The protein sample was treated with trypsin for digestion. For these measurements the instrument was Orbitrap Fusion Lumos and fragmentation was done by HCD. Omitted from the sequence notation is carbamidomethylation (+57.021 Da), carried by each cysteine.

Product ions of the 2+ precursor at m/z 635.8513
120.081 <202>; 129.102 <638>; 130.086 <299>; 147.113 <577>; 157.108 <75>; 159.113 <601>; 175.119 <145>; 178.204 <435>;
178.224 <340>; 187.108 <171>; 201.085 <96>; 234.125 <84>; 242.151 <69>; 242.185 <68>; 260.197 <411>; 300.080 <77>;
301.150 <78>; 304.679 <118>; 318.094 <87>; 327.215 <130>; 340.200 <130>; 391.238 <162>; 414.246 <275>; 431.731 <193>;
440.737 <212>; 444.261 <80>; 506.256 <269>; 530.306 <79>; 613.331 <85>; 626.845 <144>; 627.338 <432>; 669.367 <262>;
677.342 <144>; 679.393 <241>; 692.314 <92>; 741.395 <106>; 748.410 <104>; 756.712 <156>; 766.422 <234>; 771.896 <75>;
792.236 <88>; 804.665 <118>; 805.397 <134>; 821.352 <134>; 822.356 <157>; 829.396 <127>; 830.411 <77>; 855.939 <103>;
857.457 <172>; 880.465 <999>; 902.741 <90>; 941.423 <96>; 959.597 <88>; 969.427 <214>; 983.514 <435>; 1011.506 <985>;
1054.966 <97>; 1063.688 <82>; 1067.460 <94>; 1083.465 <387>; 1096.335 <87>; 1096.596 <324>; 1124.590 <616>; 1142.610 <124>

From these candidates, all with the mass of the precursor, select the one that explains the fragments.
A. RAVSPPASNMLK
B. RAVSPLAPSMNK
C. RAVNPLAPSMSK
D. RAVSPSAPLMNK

A, i.e. RAVSPPASNMLK.

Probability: 99%
Ions assigned:
y(1) +K 147.113
y(2) +L 260.197
y(3) +M 391.238
y(8) 857.457
b(3) +RAV 327.215
b(4) +S 414.246
b(6)^2 +PP 304.679
b(7) +A 679.393
b(7)^2 340.200
b(8) +S 766.422
b(9) +N 880.465
b(9)^2 440.737
b(10) +M 1011.506
b(10)^2 506.256
b(11) +L 1124.590
y(1)-H2O 129.102
y(1)-NH3 130.086
y(2)-H2O 242.185
b(8)-H2O 748.410
b(9)-H2O^2 431.731
a(10) 983.514
a(11) 1096.596
parent-H2O^2 626.845
parent-NH3^2 627.338
int(VS-CO) 159.113
int(VS) 187.108